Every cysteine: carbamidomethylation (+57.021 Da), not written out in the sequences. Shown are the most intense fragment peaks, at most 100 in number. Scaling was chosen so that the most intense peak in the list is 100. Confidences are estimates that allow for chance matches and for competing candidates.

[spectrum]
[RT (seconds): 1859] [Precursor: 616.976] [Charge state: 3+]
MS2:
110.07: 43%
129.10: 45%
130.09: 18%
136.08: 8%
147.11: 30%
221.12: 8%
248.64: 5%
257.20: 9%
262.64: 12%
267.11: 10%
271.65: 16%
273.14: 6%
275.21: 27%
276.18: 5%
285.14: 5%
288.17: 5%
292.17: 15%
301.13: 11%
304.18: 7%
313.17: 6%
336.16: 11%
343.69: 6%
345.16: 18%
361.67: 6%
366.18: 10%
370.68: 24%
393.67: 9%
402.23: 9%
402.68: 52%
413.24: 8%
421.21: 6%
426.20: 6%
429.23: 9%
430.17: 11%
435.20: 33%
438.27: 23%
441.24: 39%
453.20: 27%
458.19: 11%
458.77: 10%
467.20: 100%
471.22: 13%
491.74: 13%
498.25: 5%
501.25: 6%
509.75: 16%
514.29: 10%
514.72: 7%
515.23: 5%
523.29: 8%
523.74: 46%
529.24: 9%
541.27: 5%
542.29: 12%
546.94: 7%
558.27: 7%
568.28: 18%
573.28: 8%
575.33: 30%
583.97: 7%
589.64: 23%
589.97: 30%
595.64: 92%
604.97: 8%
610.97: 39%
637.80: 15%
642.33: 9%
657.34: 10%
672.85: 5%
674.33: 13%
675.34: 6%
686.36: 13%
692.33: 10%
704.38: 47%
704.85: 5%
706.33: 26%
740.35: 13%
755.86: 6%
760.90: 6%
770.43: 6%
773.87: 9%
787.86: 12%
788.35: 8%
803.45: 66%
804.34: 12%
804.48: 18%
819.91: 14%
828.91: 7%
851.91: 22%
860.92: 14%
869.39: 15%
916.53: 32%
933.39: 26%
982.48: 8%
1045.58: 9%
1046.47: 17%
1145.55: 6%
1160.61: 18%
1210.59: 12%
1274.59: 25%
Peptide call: RFHTM[Oxidation]DELVEHYKK, probability 99%
Monoisotopic mass: 1847.8989 Da
Bonds covered: 11 of 13
Neutral mass: 1847.906 Da
Annotated peaks: 110.07 = imm H, 129.10 = y(1)-H2O, 130.09 = y(1)-NH3, 136.08 = imm Y, 147.11 = y(1), 221.12 = b(3)++, 257.20 = y(2)-H2O, 262.64 = b(4)-H2O++, 267.11 = int(EH), 271.65 = b(4)++, 273.14 = int(HY-CO), 275.21 = y(2), 276.18 = a(2), 285.14 = int(FH), 288.17 = y(4)++, 292.17 = int(YK), 301.13 = int(HY), 336.16 = b(5)-H2O++, 343.69 = y(5)-H2O++, 345.16 = b(5)++, 366.18 = int(VEH), 393.67 = b(6)-H2O++, 402.23 = y(6)++, 402.68 = b(6)++, 413.24 = a(3), 429.23 = int(HYK), 430.17 = int(EHY), 438.27 = y(3), 441.24 = b(3), 458.19 = b(7)-H2O++, 458.77 = y(7)++, 467.20 = b(7)++, 514.29 = y(8)-H2O++, 515.23 = b(8)-NH3++, 523.29 = y(8)++, 523.74 = b(8)++, 529.24 = int(VEHY), 542.29 = b(4), 573.28 = b(9)++, 575.33 = y(4), 595.64 = parent-CH4SO+++, 610.97 = parent-H2O+++, 637.80 = b(10)++, 672.85 = y(11)-CH4SO++, 686.36 = y(5)-H2O, 704.38 = y(5), 704.85 = y(11)++, 706.33 = b(11)++, 740.35 = b(6)-CH4SO, 787.86 = b(12)++, 803.45 = y(6), 851.91 = b(13)++, 869.39 = b(7)-CH4SO, 916.53 = y(7), 933.39 = b(7), 982.48 = b(8)-CH4SO, 1045.58 = y(8), 1145.55 = b(9), 1160.61 = y(9), 1210.59 = b(10)-CH4SO, 1274.59 = b(10)

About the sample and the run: Taxon: Homo sapiens. The proteins had been digested by trypsin. The method of fragmentation was HCD.